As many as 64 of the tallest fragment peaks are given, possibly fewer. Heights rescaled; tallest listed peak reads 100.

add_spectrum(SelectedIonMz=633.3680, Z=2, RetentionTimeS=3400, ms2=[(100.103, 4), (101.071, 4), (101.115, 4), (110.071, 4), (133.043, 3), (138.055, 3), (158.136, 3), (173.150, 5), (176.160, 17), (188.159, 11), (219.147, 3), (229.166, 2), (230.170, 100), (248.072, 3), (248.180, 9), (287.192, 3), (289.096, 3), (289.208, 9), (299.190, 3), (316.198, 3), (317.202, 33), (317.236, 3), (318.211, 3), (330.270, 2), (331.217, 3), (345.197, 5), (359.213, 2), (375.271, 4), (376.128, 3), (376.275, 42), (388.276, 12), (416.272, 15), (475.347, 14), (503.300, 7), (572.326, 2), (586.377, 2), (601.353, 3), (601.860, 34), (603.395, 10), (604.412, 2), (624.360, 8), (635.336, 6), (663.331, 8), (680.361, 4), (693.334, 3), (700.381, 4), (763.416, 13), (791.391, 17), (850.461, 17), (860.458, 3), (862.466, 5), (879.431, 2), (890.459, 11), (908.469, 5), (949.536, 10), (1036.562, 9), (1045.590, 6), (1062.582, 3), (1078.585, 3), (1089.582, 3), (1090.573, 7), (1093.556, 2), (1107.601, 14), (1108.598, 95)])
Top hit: (+229.16)-SVSC(+57.02)QVK(+229.16) (0.99)
PTMs: a TMT 6/10/11-plex tag on the N-terminus, carbamidomethylation on C4 and a TMT 6/10/11-plex tag on K7 | Formula: C48[13C]8H98N12[15N]2O16S | Calculated monoisotopic mass: 1264.7215 Da | Mass error: -0.0 ppm | Intensity explained: 52% | Measured neutral mass: 1264.721 Da | Residues whose order the peaks leave open: none
Fragment assignments: 230.170 whole tag, 376.275 y1, 317.202 b1, 791.391 b5, 850.461 y5, 416.272 b2, 475.347 y2, 388.276 a2, 890.459 b6, 949.536 y6, 603.395 y3, 289.208 a1, 624.360 p-H2O++, 663.331 b4, 503.300 b3, 635.336 a4, 862.466 a6, 101.071 imm. Q, 133.043 imm. C(cam), 376.128 SC(+57.02)Q internal, 586.377 y3-NH3

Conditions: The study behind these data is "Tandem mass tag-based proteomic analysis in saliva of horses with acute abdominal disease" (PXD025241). Sample organism: Equus caballus. Sample details: material: saliva; mixed conditions: acute abdominal disease and healthy horses with pooled internal standard. Digestion enzyme: trypsin. MS/MS acquired on Q Exactive Plus.